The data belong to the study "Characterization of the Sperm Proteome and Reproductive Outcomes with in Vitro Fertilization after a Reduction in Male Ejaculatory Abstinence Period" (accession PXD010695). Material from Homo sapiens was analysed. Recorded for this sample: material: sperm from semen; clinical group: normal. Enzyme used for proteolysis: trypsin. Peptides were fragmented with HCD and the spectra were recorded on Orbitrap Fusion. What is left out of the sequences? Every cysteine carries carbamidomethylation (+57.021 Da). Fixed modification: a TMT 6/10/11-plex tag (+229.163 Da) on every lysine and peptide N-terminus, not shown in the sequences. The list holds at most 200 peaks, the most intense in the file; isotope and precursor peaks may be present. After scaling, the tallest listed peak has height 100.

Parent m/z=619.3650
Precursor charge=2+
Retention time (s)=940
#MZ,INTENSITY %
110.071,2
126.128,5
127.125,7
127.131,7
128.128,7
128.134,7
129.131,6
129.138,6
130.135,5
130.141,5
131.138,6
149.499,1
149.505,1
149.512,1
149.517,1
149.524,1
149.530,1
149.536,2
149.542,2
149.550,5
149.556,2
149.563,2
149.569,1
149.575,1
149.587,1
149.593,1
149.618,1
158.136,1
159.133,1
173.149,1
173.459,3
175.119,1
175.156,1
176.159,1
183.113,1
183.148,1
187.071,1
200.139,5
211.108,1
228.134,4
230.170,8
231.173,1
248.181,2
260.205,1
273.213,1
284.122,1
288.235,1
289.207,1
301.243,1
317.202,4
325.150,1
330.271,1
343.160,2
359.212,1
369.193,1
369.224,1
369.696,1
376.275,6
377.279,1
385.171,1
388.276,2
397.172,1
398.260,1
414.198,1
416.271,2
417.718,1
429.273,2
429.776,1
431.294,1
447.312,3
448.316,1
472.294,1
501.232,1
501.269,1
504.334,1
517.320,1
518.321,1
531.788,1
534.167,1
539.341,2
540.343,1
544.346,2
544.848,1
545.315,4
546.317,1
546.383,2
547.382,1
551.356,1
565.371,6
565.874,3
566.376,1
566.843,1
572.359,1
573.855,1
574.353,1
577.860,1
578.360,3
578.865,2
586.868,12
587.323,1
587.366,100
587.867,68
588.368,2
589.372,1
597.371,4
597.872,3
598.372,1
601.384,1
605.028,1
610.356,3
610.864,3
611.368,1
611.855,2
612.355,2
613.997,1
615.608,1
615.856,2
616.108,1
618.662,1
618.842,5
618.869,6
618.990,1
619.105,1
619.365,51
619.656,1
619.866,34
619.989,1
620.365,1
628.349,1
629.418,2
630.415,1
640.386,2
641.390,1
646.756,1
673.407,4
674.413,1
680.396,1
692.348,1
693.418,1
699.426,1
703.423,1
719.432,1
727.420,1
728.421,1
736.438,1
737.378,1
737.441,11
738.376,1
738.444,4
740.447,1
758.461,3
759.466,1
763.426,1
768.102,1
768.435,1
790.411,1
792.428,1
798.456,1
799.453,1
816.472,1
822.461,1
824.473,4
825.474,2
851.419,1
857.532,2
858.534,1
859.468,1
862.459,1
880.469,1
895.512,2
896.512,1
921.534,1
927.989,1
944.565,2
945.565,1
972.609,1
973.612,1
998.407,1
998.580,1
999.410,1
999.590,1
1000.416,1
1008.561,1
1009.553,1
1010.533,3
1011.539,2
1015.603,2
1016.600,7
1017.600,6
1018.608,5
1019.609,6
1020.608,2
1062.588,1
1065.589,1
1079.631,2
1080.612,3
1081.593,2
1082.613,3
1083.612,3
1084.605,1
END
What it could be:
1. SVEM[+15.9949]VAK	probable
Molecular formula: C48[13C]8H98N10[15N]2O16S; Monoisotopic mass: 1236.7154 Da; Bond coverage: 6 of 6; Source protein: Nuclear pore membrane glycoprotein 210-like (NUP210L, Q5VU65); Position in protein: 835-841; Precursor neutral mass: 1236.715 Da
What each peak is:
  126.128 reporter
  127.125 reporter
  127.131 reporter
  128.128 reporter
  128.134 reporter
  129.131 reporter
  129.138 reporter
  130.135 reporter
  130.141 reporter
  131.138 reporter
  230.170 tag ion
  231.173 tag ion M+1
  289.207 a1
  317.202 b1
  376.275 y1
  377.279 y1 M+1
  388.276 a2
  398.260 b2-18
  416.271 b2
  447.312 y2
  448.316 y2 M+1
  517.320 a3
  518.321 a3 M+1
  545.315 b3
  546.317 b3 M+1
  546.383 y3
  547.382 y3 M+1
  587.366 parent-64(2+)
  587.867 parent-64(2+) M+1
  588.368 parent-64(2+) M+2
  610.356 parent-18(2+)
  619.365 parent(2+)
  619.866 parent(2+) M+1
  620.365 parent(2+) M+2
  628.349 b4-64
  629.418 y4-64
  630.415 y4-64 M+1
  692.348 b4
  693.418 y4
  727.420 b5-64
  728.421 b5-64 M+1
  758.461 y5-64
  759.466 y5-64 M+1
  798.456 b6-64
  799.453 b6-64 M+1
  822.461 y5
  857.532 y6-64
  858.534 y6-64 M+1
  862.459 b6
  921.534 y6